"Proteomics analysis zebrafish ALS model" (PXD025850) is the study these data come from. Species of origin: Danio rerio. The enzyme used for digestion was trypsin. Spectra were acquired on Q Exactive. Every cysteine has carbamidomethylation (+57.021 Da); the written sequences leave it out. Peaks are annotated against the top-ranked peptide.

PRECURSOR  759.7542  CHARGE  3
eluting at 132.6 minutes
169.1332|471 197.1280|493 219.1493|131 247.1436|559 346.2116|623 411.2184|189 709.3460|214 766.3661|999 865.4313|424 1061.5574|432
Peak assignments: y7 at 709.3460; y8 +G at 766.3661; y9 +V at 865.4313; y11 +PV at 1061.5574; b2 +FV at 247.1436; b3 +V at 346.2116; a2 at 219.1493; internal PV-CO at 169.1332; internal PV at 197.1280
First choice: FVVLPVVDSIFPVVGSTTGSTR
Confidence: 0.90
Chemical formula: C105H169N25O31
Calculated mass: 2276.2416 Da
Precursor mass error: -0.4 ppm
Share of listed intensity explained: 96%
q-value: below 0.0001
Order taken from the database: F1-V2, L4-F11, P12-V13, S16-R22